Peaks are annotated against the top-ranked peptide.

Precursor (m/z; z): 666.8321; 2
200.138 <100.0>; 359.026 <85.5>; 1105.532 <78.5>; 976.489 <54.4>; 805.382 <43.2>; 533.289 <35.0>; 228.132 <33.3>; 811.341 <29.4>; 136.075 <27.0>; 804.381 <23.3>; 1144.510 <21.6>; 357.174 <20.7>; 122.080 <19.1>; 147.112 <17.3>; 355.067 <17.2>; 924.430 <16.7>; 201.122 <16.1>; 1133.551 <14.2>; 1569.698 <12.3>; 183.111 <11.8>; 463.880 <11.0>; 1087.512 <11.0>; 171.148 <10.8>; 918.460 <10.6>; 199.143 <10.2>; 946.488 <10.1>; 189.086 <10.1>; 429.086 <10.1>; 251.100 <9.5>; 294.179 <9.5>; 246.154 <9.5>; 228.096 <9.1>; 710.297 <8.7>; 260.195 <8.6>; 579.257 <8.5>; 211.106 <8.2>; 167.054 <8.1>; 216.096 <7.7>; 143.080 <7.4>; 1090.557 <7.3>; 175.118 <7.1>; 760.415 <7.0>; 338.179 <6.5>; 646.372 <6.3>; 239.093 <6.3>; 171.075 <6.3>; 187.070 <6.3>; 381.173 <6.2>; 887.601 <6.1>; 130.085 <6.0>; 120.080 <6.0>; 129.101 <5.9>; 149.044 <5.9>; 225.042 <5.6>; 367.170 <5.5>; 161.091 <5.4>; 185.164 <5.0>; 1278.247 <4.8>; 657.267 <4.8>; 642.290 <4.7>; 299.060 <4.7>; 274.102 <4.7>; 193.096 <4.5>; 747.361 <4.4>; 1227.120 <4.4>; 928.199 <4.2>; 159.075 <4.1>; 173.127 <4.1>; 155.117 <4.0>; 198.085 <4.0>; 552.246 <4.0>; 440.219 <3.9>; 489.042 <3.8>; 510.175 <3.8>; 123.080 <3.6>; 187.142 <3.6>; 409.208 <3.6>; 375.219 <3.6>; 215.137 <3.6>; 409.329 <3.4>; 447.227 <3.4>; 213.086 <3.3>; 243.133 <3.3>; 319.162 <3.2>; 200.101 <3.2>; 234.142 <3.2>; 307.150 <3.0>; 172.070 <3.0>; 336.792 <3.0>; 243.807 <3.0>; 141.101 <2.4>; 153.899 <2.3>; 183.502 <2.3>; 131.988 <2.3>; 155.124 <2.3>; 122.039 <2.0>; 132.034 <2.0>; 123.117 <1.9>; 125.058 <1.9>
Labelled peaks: 147.11 y1 +K; 260.20 y2 +I; 375.22 y3 +D; 533.29 y5 +GT; 646.37 y6 +I; 760.42 y7 +N; 976.49 y9 +SE; 1105.53 y10 +E; 228.13 b2 +NL; 357.17 b3 +E; 129.10 y1-H2O; 130.09 y1-NH3; 1087.51 y10-H2O; 211.11 b2-NH3; 200.14 a2; 274.10 internal-GTD
ID: NLESENIGTDIK
Match confidence: 0.90
Calculated mass: 1331.6569 Da
Intensity explained: 36%
Cleavages seen: 8 of 11
Precursor neutral mass: 1331.650 Da
Order not fixed by the main ion series: N1-L2, S4-E5, G8-T9

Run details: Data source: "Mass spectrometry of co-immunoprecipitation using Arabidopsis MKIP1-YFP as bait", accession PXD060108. Species of origin: Arabidopsis thaliana. Sample details: strain: Col-0; extract: anti-YFP co-immunoprecipitate. Protease: trypsin. Note that the instrument was Q Exactive. Peaks come from MaxQuant's processed lists, in which most multiply charged fragments are given as 1+.